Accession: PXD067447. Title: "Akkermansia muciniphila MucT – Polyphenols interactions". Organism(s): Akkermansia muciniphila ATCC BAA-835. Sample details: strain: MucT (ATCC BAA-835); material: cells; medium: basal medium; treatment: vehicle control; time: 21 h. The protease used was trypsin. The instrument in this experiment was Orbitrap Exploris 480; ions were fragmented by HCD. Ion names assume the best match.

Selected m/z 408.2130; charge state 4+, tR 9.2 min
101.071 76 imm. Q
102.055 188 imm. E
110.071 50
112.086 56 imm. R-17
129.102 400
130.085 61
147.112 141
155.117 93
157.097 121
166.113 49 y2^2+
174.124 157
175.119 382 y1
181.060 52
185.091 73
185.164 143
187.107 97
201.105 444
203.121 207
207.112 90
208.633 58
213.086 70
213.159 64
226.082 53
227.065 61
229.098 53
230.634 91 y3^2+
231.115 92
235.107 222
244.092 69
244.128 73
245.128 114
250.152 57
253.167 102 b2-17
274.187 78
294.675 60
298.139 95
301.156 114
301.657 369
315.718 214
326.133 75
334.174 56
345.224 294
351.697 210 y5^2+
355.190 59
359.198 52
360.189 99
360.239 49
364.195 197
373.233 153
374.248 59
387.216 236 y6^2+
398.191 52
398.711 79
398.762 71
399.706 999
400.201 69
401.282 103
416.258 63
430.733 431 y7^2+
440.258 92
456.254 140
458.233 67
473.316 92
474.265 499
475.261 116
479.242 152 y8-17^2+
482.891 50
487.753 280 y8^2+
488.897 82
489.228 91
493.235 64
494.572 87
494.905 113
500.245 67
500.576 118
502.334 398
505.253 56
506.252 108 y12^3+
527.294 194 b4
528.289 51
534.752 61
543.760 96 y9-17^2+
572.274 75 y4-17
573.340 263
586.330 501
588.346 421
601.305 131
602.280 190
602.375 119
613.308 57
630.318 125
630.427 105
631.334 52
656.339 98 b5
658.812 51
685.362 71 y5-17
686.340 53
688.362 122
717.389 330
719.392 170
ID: IREQENSALEERR
Match confidence: 0.99
Could also be: nothing close
Formula: C65H112N24O25 | Calculated monoisotopic mass: 1628.8230 Da | Intensity explained: 20% | Species: Akkermansia muciniphila | Stretches of unproven order: R2-Q4, L9-E10